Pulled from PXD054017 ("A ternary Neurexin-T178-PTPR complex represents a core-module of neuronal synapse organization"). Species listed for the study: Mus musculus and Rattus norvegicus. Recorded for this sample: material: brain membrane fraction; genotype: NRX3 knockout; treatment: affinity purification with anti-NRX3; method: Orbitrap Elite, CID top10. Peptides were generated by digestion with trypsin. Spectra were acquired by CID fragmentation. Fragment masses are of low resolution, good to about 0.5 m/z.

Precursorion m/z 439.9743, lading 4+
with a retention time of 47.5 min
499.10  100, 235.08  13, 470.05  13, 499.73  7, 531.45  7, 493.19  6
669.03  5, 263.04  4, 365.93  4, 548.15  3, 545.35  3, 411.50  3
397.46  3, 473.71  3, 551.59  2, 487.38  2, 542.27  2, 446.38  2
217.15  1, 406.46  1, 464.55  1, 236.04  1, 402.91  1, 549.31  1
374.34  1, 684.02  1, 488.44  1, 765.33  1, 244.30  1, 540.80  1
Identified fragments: [(487.38, "y4"), (365.93, "y6^2+"), (473.71, "y8^2+"), (531.45, "y9^2+"), (669.03, "y11^2+"), (470.05, "y12^3+"), (499.10, "y13^3+"), (548.15, "y14^3+"), (263.04, "b2"), (235.08, "a2")]
Top hit: DFSAFKDTDNELKVK
Confidence: high, 99%
Could also be: -
Modified residues: none | Calculated mass: 1755.8679 Da | Mass error: +0.1 ppm | Cleavages seen: 8 of 14 | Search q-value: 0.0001 | Protein match: Metal transporter CNNM4 (Cnnm4, Q69ZF7) | Position in protein: 528-542 | Order not shown by the fragments: F5-K6, T8-D9, N10-E11, L12-K15